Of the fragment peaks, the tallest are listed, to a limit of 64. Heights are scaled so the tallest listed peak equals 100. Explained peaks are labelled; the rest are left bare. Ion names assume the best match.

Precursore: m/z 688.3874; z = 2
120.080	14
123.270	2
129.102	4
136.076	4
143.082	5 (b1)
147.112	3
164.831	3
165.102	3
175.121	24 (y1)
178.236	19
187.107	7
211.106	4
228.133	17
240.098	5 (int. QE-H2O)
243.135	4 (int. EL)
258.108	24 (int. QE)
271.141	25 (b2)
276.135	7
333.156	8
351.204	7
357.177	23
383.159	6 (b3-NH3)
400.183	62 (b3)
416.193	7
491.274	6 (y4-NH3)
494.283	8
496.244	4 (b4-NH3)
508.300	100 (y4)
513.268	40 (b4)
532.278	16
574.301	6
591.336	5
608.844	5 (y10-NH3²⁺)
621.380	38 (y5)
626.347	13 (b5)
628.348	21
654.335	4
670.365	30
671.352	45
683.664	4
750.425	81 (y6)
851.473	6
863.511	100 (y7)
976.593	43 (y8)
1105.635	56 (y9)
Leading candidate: (carb)-VQELIEIPHVR
P(correct): 90%
Molecular formula: C61H102N18O18
Error: -1.2 ppm
Backbone bonds with an ion: 8 of 10
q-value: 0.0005
From protein: NIF3-like protein 1 (LOC113504423, A0A7E5WP16)
Protein positions: 272-282
Taxon: Trichoplusia ni
Measured neutral mass: 1374.760 Da

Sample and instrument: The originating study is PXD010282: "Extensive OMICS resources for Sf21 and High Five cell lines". Species listed for the study: Spodoptera frugiperda and Trichoplusia ni. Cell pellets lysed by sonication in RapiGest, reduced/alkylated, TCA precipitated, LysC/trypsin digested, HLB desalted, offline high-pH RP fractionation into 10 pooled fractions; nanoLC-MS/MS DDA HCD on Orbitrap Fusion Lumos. The enzyme used for digestion was trypsin. Fragments with a clear isotope pattern were recalculated as singly charged ions.